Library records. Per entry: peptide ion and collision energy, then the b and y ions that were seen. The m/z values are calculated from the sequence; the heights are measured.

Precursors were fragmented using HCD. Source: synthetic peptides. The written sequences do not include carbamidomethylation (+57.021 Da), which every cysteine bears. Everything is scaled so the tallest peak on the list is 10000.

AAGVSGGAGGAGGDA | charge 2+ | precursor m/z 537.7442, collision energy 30
mz=143.08 int=4839 [b2]
mz=200.10 int=8066 [b3]
mz=299.17 int=10000 [b4]
mz=386.20 int=3872 [b5]
mz=443.22 int=1936 [b6]
mz=447.18 int=2258 [y6]
mz=500.25 int=3872 [b7]
mz=504.20 int=2903 [y7]
mz=571.28 int=7417 [b8]
mz=628.30 int=2903 [b9]
mz=685.33 int=3225 [b10]
mz=689.28 int=2581 [y10]
mz=776.32 int=3225 [y11]
mz=985.43 int=3872 [b14]

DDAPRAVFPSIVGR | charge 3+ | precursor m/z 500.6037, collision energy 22
mz=222.65 int=100 [y4²⁺]
mz=231.06 int=1100 [b2]
mz=232.14 int=400 [y2]
mz=302.10 int=500 [b3]
mz=313.65 int=300 [b6²⁺]
mz=314.69 int=10000 [y6²⁺]
mz=331.21 int=1300 [y3]
mz=363.18 int=1100 [b7²⁺]
mz=388.23 int=1300 [y7²⁺]
mz=436.72 int=1100 [b8²⁺]
mz=444.29 int=1000 [y4]
mz=485.24 int=300 [b9²⁺]
mz=528.76 int=200 [b10²⁺]
mz=531.32 int=1899 [y5]
mz=599.86 int=1700 [y11²⁺]
mz=628.38 int=4600 [y6]
mz=635.37 int=1000 [y12²⁺]
mz=725.36 int=3000 [b7]
mz=775.45 int=300 [y7]
mz=872.43 int=3401 [b8]
mz=1056.51 int=100 [b10]

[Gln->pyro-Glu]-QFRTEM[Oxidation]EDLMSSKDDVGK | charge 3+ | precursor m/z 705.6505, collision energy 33
mz=147.11 int=4800 [y1]
mz=204.13 int=4900 [y2]
mz=303.20 int=3501 [y3]
mz=374.70 int=500 [y7²⁺]
mz=396.67 int=1300 [b6²⁺]
mz=415.21 int=1300 [b3]
mz=418.21 int=3401 [y8²⁺]
mz=461.19 int=800 [b7²⁺]
mz=483.73 int=1200 [y9²⁺]
mz=516.26 int=1100 [b4]
mz=518.71 int=900 [b8²⁺]
mz=533.26 int=3101 [y5]
mz=645.30 int=4299 [b5]
mz=661.35 int=1700 [y6]
mz=748.38 int=3101 [y7]
mz=792.33 int=3101 [b6]
mz=835.42 int=8701 [y8]
mz=906.87 int=1801 [b15²⁺]
mz=921.38 int=1000 [b7]
mz=966.46 int=4399 [y9]
mz=1036.40 int=10000 [b8]
mz=1149.49 int=3999 [b9]
mz=1280.53 int=900 [b10]

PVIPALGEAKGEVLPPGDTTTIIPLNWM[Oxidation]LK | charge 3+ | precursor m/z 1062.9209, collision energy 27
mz=197.13 int=9277 [b2]
mz=260.20 int=145 [y2]
mz=310.21 int=5220 [b3]
mz=407.23 int=435 [y3]
mz=407.27 int=145 [b4]
mz=459.25 int=290 [y7²⁺]
mz=478.30 int=870 [b5]
mz=581.83 int=435 [b12²⁺]
mz=591.39 int=1014 [b6]
mz=593.31 int=435 [y4]
mz=631.36 int=290 [b13²⁺]
mz=648.41 int=290 [b7]
mz=687.90 int=290 [b14²⁺]
mz=707.35 int=290 [y5]
mz=736.43 int=435 [b15²⁺]
mz=777.45 int=580 [b8]
mz=848.49 int=435 [b9]
mz=870.98 int=290 [b18²⁺]
mz=906.98 int=10000 [y16²⁺]
mz=917.49 int=6523 [y7]
mz=921.50 int=290 [b19²⁺]
mz=963.52 int=580 [y17²⁺]
mz=972.03 int=145 [b20²⁺]
mz=976.58 int=290 [b10]
mz=1022.55 int=290 [b21²⁺]
mz=1030.58 int=2319 [y8]
mz=1079.09 int=290 [b22²⁺]
mz=1135.64 int=290 [b23²⁺]
mz=1143.66 int=870 [y9]
mz=1162.65 int=870 [b12]
mz=1244.71 int=724 [y10]
mz=1261.72 int=870 [b13]
mz=1298.69 int=290 [y24²⁺]
mz=1345.75 int=435 [y11]
mz=1374.80 int=4639 [b14]
mz=1439.28 int=1160 [y27²⁺]
mz=1446.80 int=435 [y12]
mz=1715.90 int=580 [y15]
mz=1812.96 int=1014 [y16]

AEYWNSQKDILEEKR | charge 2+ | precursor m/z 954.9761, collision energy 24
mz=175.12 int=2800 [y1]
mz=201.09 int=600 [b2]
mz=303.21 int=3201 [y2]
mz=364.15 int=2000 [b3]
mz=432.26 int=1600 [y3]
mz=550.23 int=900 [b4]
mz=561.30 int=1300 [y4]
mz=623.34 int=300 [y10²⁺]
mz=664.27 int=700 [b5]
mz=674.38 int=1600 [y5]
mz=680.36 int=2300 [y11²⁺]
mz=751.30 int=500 [b6]
mz=773.40 int=5498 [y12²⁺]
mz=787.47 int=3301 [y6]
mz=854.94 int=10000 [y13²⁺]
mz=879.36 int=600 [b7]
mz=902.49 int=3101 [y7]
mz=919.46 int=1100 [y14²⁺]
mz=1007.46 int=500 [b8]
mz=1030.59 int=2300 [y8]
mz=1122.49 int=2300 [b9]
mz=1158.65 int=1400 [y9]
mz=1235.57 int=1000 [b10]
mz=1245.68 int=2300 [y10]
mz=1348.65 int=500 [b11]
mz=1359.72 int=2100 [y11]
mz=1477.70 int=500 [b12]
mz=1545.80 int=500 [y12]
mz=1606.74 int=1100 [b13]
mz=1734.83 int=900 [b14]

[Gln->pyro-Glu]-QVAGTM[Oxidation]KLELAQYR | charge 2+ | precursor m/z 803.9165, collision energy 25
mz=175.12 int=2400 [y1]
mz=282.14 int=1000 [b3]
mz=338.18 int=2400 [y2]
mz=339.17 int=500 [b4]
mz=440.21 int=2500 [b5]
mz=466.24 int=3000 [y3]
mz=510.80 int=1100 [y8²⁺]
mz=537.28 int=5498 [y4]
mz=584.31 int=3201 [y9²⁺]
mz=587.25 int=500 [b6]
mz=634.84 int=1801 [y10²⁺]
mz=635.33 int=900 [b12²⁺]
mz=650.36 int=6299 [y5]
mz=663.35 int=5298 [y11²⁺]
mz=698.87 int=6499 [y12²⁺]
mz=715.34 int=500 [b7]
mz=779.40 int=10000 [y6]
mz=828.43 int=3701 [b8]
mz=892.49 int=9600 [y7]
mz=957.47 int=2600 [b9]
mz=1020.58 int=5200 [y8]
mz=1070.56 int=1300 [b10]
mz=1141.59 int=900 [b11]
mz=1269.65 int=800 [b12]
mz=1432.71 int=600 [b13]

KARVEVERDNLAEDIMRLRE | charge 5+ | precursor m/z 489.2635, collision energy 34
mz=148.06 int=526 [y1]
mz=409.24 int=10000 [y6²⁺]
mz=417.25 int=526 [y3]
mz=466.75 int=2368 [y7²⁺]
mz=531.27 int=2368 [y8²⁺]
mz=544.28 int=263 [y13³⁺]
mz=566.79 int=2106 [y9²⁺]
mz=580.31 int=526 [b15³⁺]
mz=587.30 int=526 [y14³⁺]
mz=599.32 int=263 [b10²⁺]
mz=620.32 int=789 [y15³⁺]
mz=663.33 int=263 [y16³⁺]
mz=696.36 int=263 [y17³⁺]

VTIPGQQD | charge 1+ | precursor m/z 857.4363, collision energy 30
mz=201.12 int=100 [b2]
mz=262.10 int=500 [y2]
mz=390.16 int=300 [y3]
mz=447.18 int=300 [y4]
mz=544.24 int=10000 [y5]
mz=657.32 int=800 [y6]

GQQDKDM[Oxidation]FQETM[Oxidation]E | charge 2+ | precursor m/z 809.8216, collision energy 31
mz=148.06 int=1500 [y1]
mz=186.09 int=3301 [b2]
mz=295.10 int=10000 [y2]
mz=314.15 int=1700 [b3]
mz=396.14 int=6001 [y3]
mz=429.17 int=800 [b4]
mz=612.25 int=800 [b10²⁺]
mz=653.25 int=600 [y10²⁺]
mz=662.78 int=1200 [b11²⁺]
mz=672.29 int=1801 [b6]
mz=819.33 int=1801 [b7]
mz=966.40 int=2100 [b8]
mz=1094.46 int=2000 [b9]
mz=1223.50 int=2500 [b10]
mz=1324.55 int=900 [b11]

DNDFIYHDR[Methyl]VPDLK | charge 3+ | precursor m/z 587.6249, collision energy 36
mz=147.11 int=5200 [y1]
mz=230.08 int=3601 [b2]
mz=260.20 int=10000 [y2]
mz=345.10 int=4700 [b3]
mz=375.22 int=300 [y3]
mz=472.28 int=1600 [y4]
mz=492.17 int=600 [b4]
mz=497.28 int=2500 [y8²⁺]
mz=571.34 int=100 [y5]
mz=578.81 int=4099 [y9²⁺]
mz=595.76 int=400 [b9²⁺]
mz=635.35 int=2100 [y10²⁺]
mz=693.83 int=300 [b11²⁺]
mz=708.89 int=1300 [y11²⁺]
mz=741.46 int=1100 [y6]
mz=751.34 int=500 [b12²⁺]
mz=766.40 int=1100 [y12²⁺]
mz=856.49 int=1801 [y7]
mz=993.55 int=1801 [y8]
mz=1156.61 int=1400 [y9]
mz=1269.69 int=100 [y10]

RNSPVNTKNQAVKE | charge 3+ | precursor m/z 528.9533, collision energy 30
mz=148.06 int=3572 [y1]
mz=276.16 int=10000 [y2]
mz=358.18 int=5000 [b3]
mz=375.22 int=1428 [y3]
mz=385.20 int=714 [b7²⁺]
mz=449.25 int=714 [b8²⁺]
mz=459.26 int=2142 [y8²⁺]
mz=516.28 int=1428 [y9²⁺]
mz=554.30 int=5713 [b5]
mz=570.30 int=2856 [b10²⁺]
mz=605.82 int=5000 [b11²⁺]
mz=655.35 int=7856 [b12²⁺]
mz=668.35 int=4285 [b6]
mz=688.36 int=5000 [y6]
mz=719.40 int=2856 [b13²⁺]
mz=769.40 int=4285 [b7]
mz=816.46 int=1428 [y7]
mz=1031.55 int=1428 [y9]

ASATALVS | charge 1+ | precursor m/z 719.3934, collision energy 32
mz=159.08 int=1154 [b2]
mz=205.12 int=1154 [y2]
mz=230.11 int=769 [b3]
mz=331.16 int=5259 [b4]
mz=402.20 int=10000 [b5]
mz=515.28 int=6152 [b6]
mz=614.35 int=1282 [b7]

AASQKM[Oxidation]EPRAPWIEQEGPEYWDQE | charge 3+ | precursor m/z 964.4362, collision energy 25
mz=148.06 int=800 [y1]
mz=276.12 int=2700 [y2]
mz=391.15 int=3101 [y3]
mz=508.25 int=600 [b9²⁺]
mz=543.77 int=1600 [b10²⁺]
mz=577.23 int=2800 [y4]
mz=685.34 int=2600 [b12²⁺]
mz=740.29 int=1300 [y5]
mz=741.88 int=4600 [b13²⁺]
mz=762.35 int=1000 [b7]
mz=806.40 int=3401 [b14²⁺]
mz=870.43 int=3101 [b15²⁺]
mz=934.95 int=7598 [b16²⁺]
mz=963.46 int=4399 [b17²⁺]
mz=966.38 int=1200 [y7]
mz=1011.99 int=500 [b18²⁺]
mz=1023.41 int=2400 [y8]
mz=1065.48 int=500 [y17²⁺]
mz=1076.51 int=9399 [b19²⁺]
mz=1152.45 int=700 [y9]
mz=1158.04 int=10000 [b20²⁺]
mz=1251.08 int=5498 [b21²⁺]
mz=1280.51 int=600 [y10]
mz=1308.59 int=4700 [b22²⁺]
mz=1372.62 int=500 [b23²⁺]

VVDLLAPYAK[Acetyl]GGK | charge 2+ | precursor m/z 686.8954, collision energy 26
mz=199.14 int=1300 [b2]
mz=261.16 int=400 [y3]
mz=314.17 int=3701 [b3]
mz=381.71 int=200 [y7²⁺]
mz=417.23 int=100 [y8²⁺]
mz=427.26 int=2400 [b4]
mz=431.26 int=500 [y4]
mz=502.30 int=400 [y5]
mz=540.34 int=1400 [b5]
mz=611.38 int=1100 [b6]
mz=665.36 int=200 [y6]
mz=762.41 int=10000 [y7]
mz=833.45 int=8198 [y8]
mz=946.54 int=3201 [y9]
mz=1059.62 int=600 [y10]
mz=1174.65 int=2500 [y11]